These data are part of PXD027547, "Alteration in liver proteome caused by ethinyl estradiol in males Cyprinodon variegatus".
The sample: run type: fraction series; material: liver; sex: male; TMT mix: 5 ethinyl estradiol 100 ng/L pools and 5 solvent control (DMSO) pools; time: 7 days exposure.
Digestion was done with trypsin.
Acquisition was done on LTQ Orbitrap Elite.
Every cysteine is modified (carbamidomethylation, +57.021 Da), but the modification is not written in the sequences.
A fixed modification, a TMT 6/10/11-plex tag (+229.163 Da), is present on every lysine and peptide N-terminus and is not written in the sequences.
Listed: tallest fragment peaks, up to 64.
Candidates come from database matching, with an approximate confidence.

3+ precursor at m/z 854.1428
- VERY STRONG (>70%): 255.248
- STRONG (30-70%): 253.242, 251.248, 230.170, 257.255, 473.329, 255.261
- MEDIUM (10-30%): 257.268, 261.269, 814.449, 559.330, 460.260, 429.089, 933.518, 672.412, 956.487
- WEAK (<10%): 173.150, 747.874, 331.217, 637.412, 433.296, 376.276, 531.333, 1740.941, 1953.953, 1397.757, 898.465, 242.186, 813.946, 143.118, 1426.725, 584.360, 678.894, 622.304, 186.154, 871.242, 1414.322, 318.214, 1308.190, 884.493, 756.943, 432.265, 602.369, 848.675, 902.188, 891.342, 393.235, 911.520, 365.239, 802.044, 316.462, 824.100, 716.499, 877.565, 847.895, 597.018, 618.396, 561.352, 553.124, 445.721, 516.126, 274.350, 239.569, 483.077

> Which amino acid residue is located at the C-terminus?
That is lysine (K).

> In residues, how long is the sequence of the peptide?
The peptide has 17 residues.

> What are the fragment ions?
whole tag = 230.17, b1 = 331.22, y1 = 376.28, a2 = 432.27, b2 = 460.26, y2 = 473.33, a3 = 531.33, b3 = 559.33, y3-H2O = 584.36, y3 = 602.37, b4 = 672.41, b8(2+) = 678.89, b10(2+) = 756.94, b11(2+) = 814.45, b6 = 884.49, y6 = 933.52

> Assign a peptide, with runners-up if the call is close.
TEVLPDKDGVDPYAEPK, 99%